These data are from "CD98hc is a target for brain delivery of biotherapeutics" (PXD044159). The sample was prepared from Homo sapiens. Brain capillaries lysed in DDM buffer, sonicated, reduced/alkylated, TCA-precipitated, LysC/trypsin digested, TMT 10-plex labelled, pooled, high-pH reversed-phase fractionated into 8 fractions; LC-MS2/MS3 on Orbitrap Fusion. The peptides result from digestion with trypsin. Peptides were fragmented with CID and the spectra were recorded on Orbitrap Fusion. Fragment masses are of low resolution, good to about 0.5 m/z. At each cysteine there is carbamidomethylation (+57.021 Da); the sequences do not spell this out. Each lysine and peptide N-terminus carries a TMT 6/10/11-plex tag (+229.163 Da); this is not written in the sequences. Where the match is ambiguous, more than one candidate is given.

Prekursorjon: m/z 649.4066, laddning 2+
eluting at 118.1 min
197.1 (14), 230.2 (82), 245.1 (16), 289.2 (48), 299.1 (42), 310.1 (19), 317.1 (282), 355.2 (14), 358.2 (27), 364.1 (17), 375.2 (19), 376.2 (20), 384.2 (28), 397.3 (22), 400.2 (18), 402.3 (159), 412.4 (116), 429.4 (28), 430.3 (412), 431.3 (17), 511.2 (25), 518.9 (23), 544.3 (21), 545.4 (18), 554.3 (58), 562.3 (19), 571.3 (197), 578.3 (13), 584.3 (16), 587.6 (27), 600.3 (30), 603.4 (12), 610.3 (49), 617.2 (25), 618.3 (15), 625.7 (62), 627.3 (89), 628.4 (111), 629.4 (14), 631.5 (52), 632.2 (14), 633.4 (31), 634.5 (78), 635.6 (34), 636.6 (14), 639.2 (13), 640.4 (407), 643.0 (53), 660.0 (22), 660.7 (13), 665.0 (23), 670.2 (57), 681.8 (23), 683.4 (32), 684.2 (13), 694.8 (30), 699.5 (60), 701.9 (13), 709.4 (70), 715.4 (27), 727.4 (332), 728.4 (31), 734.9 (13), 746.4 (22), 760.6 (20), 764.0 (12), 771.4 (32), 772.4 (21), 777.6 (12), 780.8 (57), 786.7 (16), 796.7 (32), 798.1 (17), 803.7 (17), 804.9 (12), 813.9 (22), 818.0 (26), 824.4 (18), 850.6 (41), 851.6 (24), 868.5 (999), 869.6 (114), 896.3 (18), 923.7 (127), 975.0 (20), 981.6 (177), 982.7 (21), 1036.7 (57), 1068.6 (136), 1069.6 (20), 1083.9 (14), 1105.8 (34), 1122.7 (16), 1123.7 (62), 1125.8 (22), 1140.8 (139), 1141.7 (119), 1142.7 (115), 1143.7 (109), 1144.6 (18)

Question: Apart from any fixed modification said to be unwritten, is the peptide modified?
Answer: No.

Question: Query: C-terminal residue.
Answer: R, that is, arginine.

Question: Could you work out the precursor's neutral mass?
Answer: Multiplying (m/z − 1.00728) by 2 gives a neutral mass of 1296.799 Da.

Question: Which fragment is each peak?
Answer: a1 = 289.2 | b1 = 317.1 | y3-NH3 = 358.2 | a2 = 402.3 | b2-H2O = 412.4 | b2 = 430.3 | b2 M+1 = 431.3 | y5-NH3 = 554.3 | y5 = 571.3 | a4 = 600.3 | b4-H2O = 610.3 | b4 = 628.4 | b4 M+1 = 629.4 | precursor-H2O++ = 640.4 | a5 = 699.5 | b5-H2O = 709.4 | b5 = 727.4 | b5 M+1 = 728.4 | y7 = 771.4 | y8-H2O = 850.6 | y8 = 868.5 | y8 M+1 = 869.6 | b7 = 923.7 | y9 = 981.6 | y9 M+1 = 982.7 | b8 = 1036.7 | b9-H2O = 1105.8 | b9 = 1123.7

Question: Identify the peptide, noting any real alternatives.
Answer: SLPTVPVLSR [99%]

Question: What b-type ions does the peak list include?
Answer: b1, b2, b4, b5, b7, b8 and b9.

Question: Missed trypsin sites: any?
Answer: Missed sites: 0.

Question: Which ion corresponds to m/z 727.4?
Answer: The peak at m/z 727.4 comes from b5, that is, the first 5 residues (SLPTV), charge 1+.

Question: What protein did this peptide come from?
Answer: Basal cell adhesion molecule (BCAM, P50895), residues 427 to 436.